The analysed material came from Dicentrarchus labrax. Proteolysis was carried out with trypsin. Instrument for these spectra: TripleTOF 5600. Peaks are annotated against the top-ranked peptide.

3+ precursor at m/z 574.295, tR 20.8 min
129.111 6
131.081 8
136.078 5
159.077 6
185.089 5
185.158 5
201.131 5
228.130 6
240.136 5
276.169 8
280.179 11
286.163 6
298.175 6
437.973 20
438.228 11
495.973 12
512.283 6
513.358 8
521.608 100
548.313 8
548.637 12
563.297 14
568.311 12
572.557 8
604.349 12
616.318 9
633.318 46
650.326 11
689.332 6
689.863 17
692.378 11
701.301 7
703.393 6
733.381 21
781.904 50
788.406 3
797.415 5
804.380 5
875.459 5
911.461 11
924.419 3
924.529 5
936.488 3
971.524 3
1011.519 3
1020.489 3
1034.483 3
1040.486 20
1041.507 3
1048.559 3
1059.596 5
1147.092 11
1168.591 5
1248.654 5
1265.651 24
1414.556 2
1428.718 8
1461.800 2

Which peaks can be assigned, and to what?
276.17	y2
563.30	y4
650.33	y5
1040.49	y8
1168.59	y9
1265.65	y10
633.32	y10++
689.86	y11++
733.38	y12++
781.90	y13++
521.61	y13+++
159.08	b2
438.23	b5-H2O
131.08	a2
228.13	a3
298.18	PSI internal

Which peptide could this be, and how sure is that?
SAPSIPKENFSC(pam)LTR
Confidence: high